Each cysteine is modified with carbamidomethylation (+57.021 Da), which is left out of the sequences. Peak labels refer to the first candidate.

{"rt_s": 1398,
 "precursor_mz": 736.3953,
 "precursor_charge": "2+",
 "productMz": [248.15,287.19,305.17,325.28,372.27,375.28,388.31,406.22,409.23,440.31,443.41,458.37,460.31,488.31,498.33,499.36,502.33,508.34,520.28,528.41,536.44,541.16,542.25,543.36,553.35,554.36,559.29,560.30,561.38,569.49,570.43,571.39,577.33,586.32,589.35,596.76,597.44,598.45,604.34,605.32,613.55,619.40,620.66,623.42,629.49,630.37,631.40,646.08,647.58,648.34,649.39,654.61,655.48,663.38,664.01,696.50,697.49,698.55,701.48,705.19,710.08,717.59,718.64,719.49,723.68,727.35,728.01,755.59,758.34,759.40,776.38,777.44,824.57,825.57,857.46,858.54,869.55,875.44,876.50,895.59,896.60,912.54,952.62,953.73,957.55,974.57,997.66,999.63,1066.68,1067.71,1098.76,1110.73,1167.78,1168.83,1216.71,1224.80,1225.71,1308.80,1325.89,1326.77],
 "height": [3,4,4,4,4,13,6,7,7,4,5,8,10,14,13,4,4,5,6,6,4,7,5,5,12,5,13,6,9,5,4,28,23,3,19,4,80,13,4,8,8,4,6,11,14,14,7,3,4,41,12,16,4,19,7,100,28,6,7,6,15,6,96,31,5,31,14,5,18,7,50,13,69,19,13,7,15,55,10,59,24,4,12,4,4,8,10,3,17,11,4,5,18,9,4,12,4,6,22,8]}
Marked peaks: {"248.15": "y2", "287.19": "y3-H2O", "305.17": "y3", "388.31": "y4-H2O", "406.22": "y4", "498.33": "b4", "499.36": "b4 M+1", "502.33": "y5-H2O", "520.28": "y5", "559.29": "y6-H2O", "569.49": "a5", "577.33": "y6", "597.44": "b5", "598.45": "b5 M+1", "648.34": "y7", "649.39": "y7 M+1", "696.50": "b6", "697.49": "b6 M+1", "727.35": "p-H2O++", "776.38": "y8", "777.44": "y8 M+1", "824.57": "b7", "825.57": "b7 M+1", "857.46": "y9-H2O", "875.44": "y9", "876.50": "y9 M+1", "895.59": "b8", "896.60": "b8 M+1", "952.62": "b9", "953.73": "b9 M+1", "957.55": "y10-NH3", "974.57": "y10", "1066.68": "b10", "1067.71": "b10 M+1", "1167.78": "b11", "1168.83": "b11 M+1", "1216.71": "y12", "1224.80": "b12", "1225.71": "b12 M+1", "1308.80": "b13-NH3", "1325.89": "b13", "1326.77": "b13 M+1"}
Peptide: VRELVVQAGNTGTQ - near certain
Modified residues: none
Molecular formula: C61H106N20O22
Monoisotopic mass: 1470.7791 Da
Intensity explained: 59%
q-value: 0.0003
Protein: Flagellin (hag, P02968)
Residues: 90-103
Protein's organism: Bacillus subtilis
Precursor neutral mass: 1470.776 Da
Specificity: one end was not made by the enzyme

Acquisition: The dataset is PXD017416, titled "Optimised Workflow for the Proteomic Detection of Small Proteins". Derived from Bacillus subtilis subsp. subtilis str. 168. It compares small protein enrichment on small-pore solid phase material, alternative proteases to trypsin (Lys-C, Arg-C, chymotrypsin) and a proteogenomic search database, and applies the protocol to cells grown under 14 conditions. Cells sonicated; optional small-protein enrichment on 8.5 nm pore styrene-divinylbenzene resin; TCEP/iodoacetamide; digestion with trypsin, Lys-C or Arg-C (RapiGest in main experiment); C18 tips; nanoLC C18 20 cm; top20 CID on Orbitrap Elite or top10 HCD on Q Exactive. Conditions of this sample: strain: 168 trp+; material: cells (intracellular proteins); extract: Arg-C digest; method: LTQ Orbitrap Elite, CID. The digestion used trypsin. MS2 fragmentation method: CID. MS2 resolution: low (0.5 m/z tolerance).